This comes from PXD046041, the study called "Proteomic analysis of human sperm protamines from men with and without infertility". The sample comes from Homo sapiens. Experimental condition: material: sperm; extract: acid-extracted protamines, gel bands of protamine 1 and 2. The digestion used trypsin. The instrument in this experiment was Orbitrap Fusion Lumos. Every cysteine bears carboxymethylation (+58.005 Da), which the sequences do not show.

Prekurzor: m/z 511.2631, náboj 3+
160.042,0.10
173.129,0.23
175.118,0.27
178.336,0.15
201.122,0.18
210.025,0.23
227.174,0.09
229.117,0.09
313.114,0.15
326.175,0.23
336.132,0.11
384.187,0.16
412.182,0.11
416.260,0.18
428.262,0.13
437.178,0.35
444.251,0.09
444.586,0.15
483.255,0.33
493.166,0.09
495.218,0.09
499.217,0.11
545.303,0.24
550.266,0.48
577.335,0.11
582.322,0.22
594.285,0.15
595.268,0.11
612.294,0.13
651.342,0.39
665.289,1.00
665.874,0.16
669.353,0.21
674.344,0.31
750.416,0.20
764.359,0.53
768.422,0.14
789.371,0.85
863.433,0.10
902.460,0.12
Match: VPTANVSVVDLTCR 98%
Modifications: only the fixed ones; Chemical formula: C64H110N18O23S; Calculated mass: 1530.7712 Da; Backbone bonds with an ion: 9 of 13; Source protein: Glyceraldehyde-3-phosphate dehydrogenase (GAPDH, P04406); Residues whose order the peaks leave open: V1-N5
Identified fragments: 665.29 = y5, 764.36 = y6, 550.27 = y4, 651.34 = b7-H2O, 437.18 = y3, 483.26 = b5, 175.12 = y1, 582.32 = b6, 669.35 = b7, 750.42 = b8-H2O, 201.12 = int(DL-CO), 384.19 = int(PTAN), 768.42 = b8, 336.13 = y2, 863.43 = y7, 229.12 = int(DL)